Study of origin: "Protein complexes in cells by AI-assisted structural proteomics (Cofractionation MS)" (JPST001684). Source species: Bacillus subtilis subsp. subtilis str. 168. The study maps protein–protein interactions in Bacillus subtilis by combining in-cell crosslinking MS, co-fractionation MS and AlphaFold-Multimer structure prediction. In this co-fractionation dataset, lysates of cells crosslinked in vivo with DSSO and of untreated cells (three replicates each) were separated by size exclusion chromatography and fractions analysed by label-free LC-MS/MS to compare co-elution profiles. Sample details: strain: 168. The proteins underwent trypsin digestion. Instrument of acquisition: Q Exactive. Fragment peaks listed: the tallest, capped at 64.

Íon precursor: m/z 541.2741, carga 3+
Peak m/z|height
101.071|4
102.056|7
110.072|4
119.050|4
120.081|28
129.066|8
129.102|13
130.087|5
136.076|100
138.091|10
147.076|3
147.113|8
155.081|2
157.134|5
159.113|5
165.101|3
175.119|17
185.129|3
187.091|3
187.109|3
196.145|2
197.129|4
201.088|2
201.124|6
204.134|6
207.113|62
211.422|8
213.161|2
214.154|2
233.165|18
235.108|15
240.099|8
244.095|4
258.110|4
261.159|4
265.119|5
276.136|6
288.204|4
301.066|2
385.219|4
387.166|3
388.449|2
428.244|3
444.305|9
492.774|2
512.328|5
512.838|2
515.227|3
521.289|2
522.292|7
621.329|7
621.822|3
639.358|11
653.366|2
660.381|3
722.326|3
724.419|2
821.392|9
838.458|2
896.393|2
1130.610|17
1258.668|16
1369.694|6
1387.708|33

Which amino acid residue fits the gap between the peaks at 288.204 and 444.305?
Peak-to-peak difference 156.101; matches arginine (R), residue mass 156.101.

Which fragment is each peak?
175.119 is y1+ +R, 288.204 is y2+ +L, 444.305 is y3+ +R, 428.244 is y7++, 1130.610 is y9+ +FQ, 1258.668 is y10+ +Q, 1387.708 is y11+ +E, 235.108 is b2+ +AY, 639.358 is y5-NH3+, 838.458 is y7-NH3+, 621.329 is y10-NH3++, 1369.694 is y11-H2O+, 207.113 is a2+, 240.099 is EQ-H2O internal, 258.110 is EQ internal, 276.136 is QF internal, 385.219 is DRL internal, 101.071 is Imm-Q, 102.056 is Imm-E, 120.081 is Imm-F, 136.076 is Imm-Y

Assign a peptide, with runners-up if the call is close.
{"AYEQFQAQPDRLR": "very high"}

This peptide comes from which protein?
NAD-dependent malic enzyme 2 (maeA, P45868), residues 78 to 90.